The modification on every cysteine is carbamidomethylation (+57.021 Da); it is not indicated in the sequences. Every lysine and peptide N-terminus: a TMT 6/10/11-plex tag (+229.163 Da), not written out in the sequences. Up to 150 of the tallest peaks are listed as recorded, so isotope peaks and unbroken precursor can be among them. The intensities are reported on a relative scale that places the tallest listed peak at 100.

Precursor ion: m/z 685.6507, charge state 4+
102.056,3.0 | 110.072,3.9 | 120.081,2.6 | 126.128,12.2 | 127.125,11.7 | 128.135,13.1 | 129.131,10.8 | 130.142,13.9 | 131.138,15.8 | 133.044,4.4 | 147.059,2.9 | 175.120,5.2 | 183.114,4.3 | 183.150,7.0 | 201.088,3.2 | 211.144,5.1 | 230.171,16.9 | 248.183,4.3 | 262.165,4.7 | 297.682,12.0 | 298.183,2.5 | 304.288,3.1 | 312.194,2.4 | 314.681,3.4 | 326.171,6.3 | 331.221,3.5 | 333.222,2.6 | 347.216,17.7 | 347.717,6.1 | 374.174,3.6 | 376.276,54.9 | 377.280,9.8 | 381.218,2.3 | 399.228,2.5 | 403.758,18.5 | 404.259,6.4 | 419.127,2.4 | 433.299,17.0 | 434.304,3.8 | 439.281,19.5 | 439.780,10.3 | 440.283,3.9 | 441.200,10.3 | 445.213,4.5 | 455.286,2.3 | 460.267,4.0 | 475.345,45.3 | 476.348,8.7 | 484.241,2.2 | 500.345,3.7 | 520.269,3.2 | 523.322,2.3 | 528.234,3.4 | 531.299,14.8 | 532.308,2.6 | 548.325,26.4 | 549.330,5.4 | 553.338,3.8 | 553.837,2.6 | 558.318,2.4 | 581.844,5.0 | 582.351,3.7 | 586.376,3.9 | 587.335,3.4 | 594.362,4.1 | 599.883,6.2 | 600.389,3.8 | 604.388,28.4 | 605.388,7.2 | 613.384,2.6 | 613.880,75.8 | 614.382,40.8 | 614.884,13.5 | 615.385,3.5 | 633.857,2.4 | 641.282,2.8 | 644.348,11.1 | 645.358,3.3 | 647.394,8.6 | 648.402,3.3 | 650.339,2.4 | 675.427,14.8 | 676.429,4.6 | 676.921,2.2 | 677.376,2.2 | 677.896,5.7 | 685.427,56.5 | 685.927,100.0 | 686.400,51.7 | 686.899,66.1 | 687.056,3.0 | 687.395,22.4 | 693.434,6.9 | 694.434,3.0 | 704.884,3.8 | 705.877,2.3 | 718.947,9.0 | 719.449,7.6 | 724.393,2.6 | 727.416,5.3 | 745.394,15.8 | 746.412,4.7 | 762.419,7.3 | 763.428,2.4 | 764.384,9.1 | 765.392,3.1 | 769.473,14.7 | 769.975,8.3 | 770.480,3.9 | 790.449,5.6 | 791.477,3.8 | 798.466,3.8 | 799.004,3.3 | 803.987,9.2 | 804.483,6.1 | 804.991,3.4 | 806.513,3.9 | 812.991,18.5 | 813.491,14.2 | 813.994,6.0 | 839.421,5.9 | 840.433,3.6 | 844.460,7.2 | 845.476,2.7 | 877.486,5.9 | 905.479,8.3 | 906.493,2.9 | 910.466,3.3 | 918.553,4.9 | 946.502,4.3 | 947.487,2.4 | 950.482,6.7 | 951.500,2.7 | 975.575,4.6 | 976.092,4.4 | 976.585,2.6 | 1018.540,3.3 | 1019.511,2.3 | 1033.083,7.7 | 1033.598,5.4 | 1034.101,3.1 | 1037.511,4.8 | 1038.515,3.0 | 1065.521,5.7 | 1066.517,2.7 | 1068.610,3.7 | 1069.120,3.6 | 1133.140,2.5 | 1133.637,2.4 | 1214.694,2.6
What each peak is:
376.276  y1
475.345  y2
604.388  y3
675.427  y4
790.449  y5
905.479  y6
558.318  y8++
331.221  b1
460.267  b2
531.299  b3
727.416  b5
798.466  b6
613.880  b8++
718.947  b10++
769.473  b11++
812.991  b12++
975.575  b15++
1033.083  b16++
1068.610  b17++
1133.140  b18++
586.376  y3-H2O
803.987  b12-H2O++
183.150  PL-CO internal
201.088  EA internal
211.144  PL internal
312.194  PLT internal
326.171  PLD internal
441.200  PLDD internal
641.282  PLDDAE internal
102.056  Imm-E
230.171  intact tag
126.128  reporter
127.125  reporter
128.135  reporter
129.131  reporter
130.142  reporter
131.138  reporter
377.280  y1 iso1
476.348  y2 iso1
605.388  y3 iso1
614.382  b8++ iso1
614.884  b8++ iso2
615.385  b8++ iso3
676.429  y4 iso1
719.449  b10++ iso1
769.975  b11++ iso1
770.480  b11++ iso2
804.483  b12-H2O++ iso1
804.991  b12-H2O++ iso2
813.491  b12++ iso1
813.994  b12++ iso2
1069.120  b17++ iso1
1133.637  b18++ iso1
Proposed peptide: TEAPVAAKPLTSPLDDAEVK
Probability correct: 0.99
Close rivals: -
Mods: only the fixed ones
Molecular formula: C114[13C]12H210N25[15N]3O38
Monoisotopic mass: 2738.5674 Da
Precursor mass error: +2.3 ppm
Explained intensity: 45%
Bond coverage: 15 of 19
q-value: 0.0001
Protein match: Vesicle-associated membrane protein-associated protein B (Vapb, Q9Z269)
Protein's organism: Rattus norvegicus
Observed mass: 2738.574 Da
Order not fixed by the main ion series: P4-V5, A7-K8, P9-L10, P13-L14

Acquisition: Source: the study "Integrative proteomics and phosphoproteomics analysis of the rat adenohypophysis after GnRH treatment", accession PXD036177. Sample organism: Rattus norvegicus. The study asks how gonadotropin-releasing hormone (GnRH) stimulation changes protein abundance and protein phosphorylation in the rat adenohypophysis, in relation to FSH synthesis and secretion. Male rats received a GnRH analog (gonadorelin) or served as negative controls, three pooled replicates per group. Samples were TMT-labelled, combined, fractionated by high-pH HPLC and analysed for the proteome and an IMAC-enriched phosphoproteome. Conditions of this sample: material: adenohypophysis; multiplexed conditions: negative control and GnRH (gonadorelin) treated. The proteins had been digested by trypsin. Mass spectrometer: Q Exactive HF. Fragmentation method: HCD.